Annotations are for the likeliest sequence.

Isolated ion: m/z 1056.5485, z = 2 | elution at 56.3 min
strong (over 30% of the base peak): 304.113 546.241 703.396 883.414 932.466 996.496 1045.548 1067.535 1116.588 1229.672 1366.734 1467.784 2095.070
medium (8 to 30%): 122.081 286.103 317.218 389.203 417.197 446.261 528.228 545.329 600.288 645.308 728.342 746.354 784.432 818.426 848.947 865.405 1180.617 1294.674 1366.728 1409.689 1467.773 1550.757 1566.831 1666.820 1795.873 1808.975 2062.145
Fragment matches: y3 (317.218), y4 (446.261), y5 (545.329), y7 (703.396), y8 (818.426), y9 (932.466), y10 (1045.548), y11 (1116.588), y12 (1229.672), y13 (1366.734), y14 (1467.784), y15 (1566.831), y17 (1808.975), b3 (304.113), b4 (417.197), b5 (546.241), b6 (645.308), b7 (746.354), b8 (883.414), b9 (996.496), b10 (1067.535), b11 (1180.617), b12 (1294.674), b13 (1409.689), b16 (1666.820), b17 (1795.873), b3-18 (286.103), b5-18 (528.228), b7-18 (728.342), b8-18 (865.405), a4 (389.203)
Top hit: STDLEVTHLALNDGTVEGLK
Assignment confidence: 0.99
PTMs: none
Molecular formula: C90H150N24O34
Calculated monoisotopic mass: 2111.0746 Da
Matched intensity: 86%
Cleavages seen: 14 of 19
Protein match: Carbamoyl phosphate synthase small chain (carA, P63729)
Position in protein: 302-321
Taxon: Staphylococcus aureus
Observed mass: 2111.082 Da

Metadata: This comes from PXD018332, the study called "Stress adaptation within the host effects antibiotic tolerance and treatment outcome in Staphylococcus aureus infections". Material from Staphylococcus aureus was analysed. Conditions of this sample: extract: insoluble protein fraction, trypsin digest. The proteins underwent trypsin digestion. MS/MS acquired on Q Exactive.